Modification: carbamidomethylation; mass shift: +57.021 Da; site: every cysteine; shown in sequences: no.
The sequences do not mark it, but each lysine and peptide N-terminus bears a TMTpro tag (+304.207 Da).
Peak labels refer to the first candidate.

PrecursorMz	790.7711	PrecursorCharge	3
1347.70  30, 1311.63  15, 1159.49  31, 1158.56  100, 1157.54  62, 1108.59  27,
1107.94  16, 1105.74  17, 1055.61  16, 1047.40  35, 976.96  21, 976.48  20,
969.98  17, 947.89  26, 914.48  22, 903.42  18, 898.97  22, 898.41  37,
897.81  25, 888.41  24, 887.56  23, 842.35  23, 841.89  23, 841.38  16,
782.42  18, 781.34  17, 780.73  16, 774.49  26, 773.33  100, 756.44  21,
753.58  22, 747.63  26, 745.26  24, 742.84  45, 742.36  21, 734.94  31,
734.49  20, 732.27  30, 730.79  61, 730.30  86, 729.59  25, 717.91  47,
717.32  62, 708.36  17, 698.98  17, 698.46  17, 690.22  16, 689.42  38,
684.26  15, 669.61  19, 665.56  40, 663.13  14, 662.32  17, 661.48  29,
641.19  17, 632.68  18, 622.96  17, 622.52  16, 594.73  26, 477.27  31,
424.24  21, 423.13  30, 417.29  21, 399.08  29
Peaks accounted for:
| m/z | ion |
|---|---|
| 477.27 | y5 |
| 689.42 | y7 |
| 887.56 | y9 |
| 734.94 | y14^2+ |
| 661.48 | b4 |
| 742.84 | b11^2+ |
| 841.89 | b13^2+ |
| 898.41 | b14^2+ |
| 947.89 | b15^2+ |
| 976.48 | y19^2+ or b16^2+ |
| 690.22 | y7 iso1 |
Likeliest peptide: DAGIQLSEIDHVVLVGGSTR, probability 90%
Modifications: only the fixed ones; Elemental formula: C96[13C]7H173N27[15N]2O34; Theoretical neutral mass: 2369.2875 Da; Mass error: +1.7 ppm; Explained intensity: 17%; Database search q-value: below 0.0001; Source protein: Chaperone protein DnaK (dnaK, A0ABY3WCL9); Residues: 296-315; Organism: Streptomyces formicae; Neutral mass: 2369.291 Da; Order taken from the database: D1-I4, Q5-L6, S7-H11, G16-R20

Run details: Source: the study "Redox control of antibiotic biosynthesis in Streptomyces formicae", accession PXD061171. The sample comes from Streptomyces formicae. The sample: material: whole-cell biomass; medium: SFM agar; time: 5 days growth. Protease: trypsin. Run on Orbitrap Eclipse, fragmented with CID. Fragments were measured at unit resolution, so match them within 0.5 m/z.